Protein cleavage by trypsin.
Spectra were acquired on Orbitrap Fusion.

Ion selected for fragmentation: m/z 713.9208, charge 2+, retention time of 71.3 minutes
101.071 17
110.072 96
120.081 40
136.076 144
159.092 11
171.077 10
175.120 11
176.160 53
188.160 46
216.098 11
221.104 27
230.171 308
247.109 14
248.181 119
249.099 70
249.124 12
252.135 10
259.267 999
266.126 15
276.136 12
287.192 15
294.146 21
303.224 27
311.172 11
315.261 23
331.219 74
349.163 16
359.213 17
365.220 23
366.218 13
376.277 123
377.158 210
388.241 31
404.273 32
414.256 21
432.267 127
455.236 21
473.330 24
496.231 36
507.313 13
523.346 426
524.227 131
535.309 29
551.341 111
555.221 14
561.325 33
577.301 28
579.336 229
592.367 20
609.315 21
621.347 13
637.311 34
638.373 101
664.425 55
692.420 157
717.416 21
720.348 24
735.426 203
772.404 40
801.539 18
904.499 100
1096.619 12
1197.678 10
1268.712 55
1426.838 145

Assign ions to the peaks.
523.35	y2
230.17	tag ion
579.34	b3
735.43	y4
692.42	b4
1426.84	prec
432.27	b2
376.28	y1
551.34	a3
638.37	y3
904.50	b6
331.22	b1
664.43	a4
120.08	F immonium
561.33	b3-H2O
404.27	a2
303.22	a1
414.26	b2-H2O
717.42	y4-H2O
621.35	y3-NH3
1096.62	y7

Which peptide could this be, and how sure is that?
(tmt)-TTFLPN(deam)FK(tmt)
Match confidence: 99%

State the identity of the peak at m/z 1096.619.
Ion: y7. m/z: 1096.619. Corresponds to the last 7 residues (TFLPNFK), charge 1+.

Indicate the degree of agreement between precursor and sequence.
The calculated m/z comes out at 713.9210, for an error of -0.2 ppm.

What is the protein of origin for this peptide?
scyllo-inositol 2-dehydrogenase (NADP(+)) IolU (iolU, O05265), residues 123 to 130.

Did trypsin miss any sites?
Zero.